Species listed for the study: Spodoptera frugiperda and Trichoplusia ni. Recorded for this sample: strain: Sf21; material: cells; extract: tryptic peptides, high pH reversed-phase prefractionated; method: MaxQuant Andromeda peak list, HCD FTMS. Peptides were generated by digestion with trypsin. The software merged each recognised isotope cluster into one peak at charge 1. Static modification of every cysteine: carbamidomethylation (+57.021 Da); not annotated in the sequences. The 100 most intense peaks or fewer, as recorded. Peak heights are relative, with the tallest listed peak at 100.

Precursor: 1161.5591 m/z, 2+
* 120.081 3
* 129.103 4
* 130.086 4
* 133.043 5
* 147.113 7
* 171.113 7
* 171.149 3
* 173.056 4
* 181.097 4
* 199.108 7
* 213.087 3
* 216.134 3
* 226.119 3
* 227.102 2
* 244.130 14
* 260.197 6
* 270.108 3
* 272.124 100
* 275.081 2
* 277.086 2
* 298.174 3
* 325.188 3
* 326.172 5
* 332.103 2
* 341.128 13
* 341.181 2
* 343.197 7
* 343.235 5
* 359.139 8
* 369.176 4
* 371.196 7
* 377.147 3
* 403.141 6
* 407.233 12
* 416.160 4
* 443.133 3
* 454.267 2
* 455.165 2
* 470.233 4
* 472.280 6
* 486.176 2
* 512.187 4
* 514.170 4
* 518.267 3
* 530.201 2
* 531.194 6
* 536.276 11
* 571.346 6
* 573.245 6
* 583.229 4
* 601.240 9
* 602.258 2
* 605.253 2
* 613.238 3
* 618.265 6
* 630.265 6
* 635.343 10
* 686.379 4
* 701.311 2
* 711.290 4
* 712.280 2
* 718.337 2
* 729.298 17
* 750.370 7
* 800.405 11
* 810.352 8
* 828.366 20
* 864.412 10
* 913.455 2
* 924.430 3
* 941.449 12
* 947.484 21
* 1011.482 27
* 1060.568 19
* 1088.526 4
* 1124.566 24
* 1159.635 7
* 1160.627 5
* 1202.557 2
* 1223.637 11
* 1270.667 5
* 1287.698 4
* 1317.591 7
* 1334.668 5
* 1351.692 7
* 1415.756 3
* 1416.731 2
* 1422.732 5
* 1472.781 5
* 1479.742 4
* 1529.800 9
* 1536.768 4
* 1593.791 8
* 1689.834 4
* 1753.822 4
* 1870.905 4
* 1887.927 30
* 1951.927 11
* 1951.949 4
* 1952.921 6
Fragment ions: 120.081 -> Imm-F; 129.103 -> y1-H2O+; 130.086 -> y1-NH3+; 133.043 -> Imm-C(cam); 147.113 -> y1+; 171.113 -> int PT-CO; 173.056 -> b2+; 181.097 -> int PT-H2O; 199.108 -> int PT; 244.130 -> a3+; 260.197 -> y2+; 272.124 -> b3+; 275.081 -> int CGG; 277.086 -> int EM(ox); 298.174 -> int VPT; 332.103 -> int CGGG; 341.128 -> int PTC-H2O; 343.197 -> a4+; 343.235 -> y3-CH4SO+; 359.139 -> int PTC; 371.196 -> b4+; 377.147 -> int FND; 407.233 -> y3+; 416.160 -> int PTCG; 472.280 -> y4-CH4SO+; 518.267 -> y4-H2O+; 530.201 -> int PTCGGG; 536.276 -> y4+; 571.346 -> y5-CH4SO+; 635.343 -> y5+; 750.370 -> y6+; 864.412 -> y7+; 947.484 -> y8-CH4SO+; 1011.482 -> y8+; 1060.568 -> y9-CH4SO+; 1124.566 -> y9+; 1159.635 -> y10-CH4SO+; 1223.637 -> y10+; 1287.698 -> y11-CH4SO+; 1334.668 -> y11-NH3+; 1351.692 -> y11+; 1415.756 -> y13-CH4SO+; 1422.732 -> y12+; 1472.781 -> y14-CH4SO+; 1479.742 -> y13+; 1529.800 -> y15-CH4SO+; 1536.768 -> y14+; 1593.791 -> y15+; 1689.834 -> y16-CH4SO+; 1753.822 -> y16+; 1887.927 -> y18-CH4SO+; 1951.927 -> y18+; 1952.921 -> y18+ iso1
Shortlist:
#1 GDVVPTCGGGAQVIFNDVEM(ox)LK [firm]
Modified residues: oxidation on M20
Precursor mass error: +0.2 ppm
Matched intensity: 69%
Backbone bonds with an ion: 19 of 21
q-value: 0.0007
Order taken from the database: G1-D2, P5-T6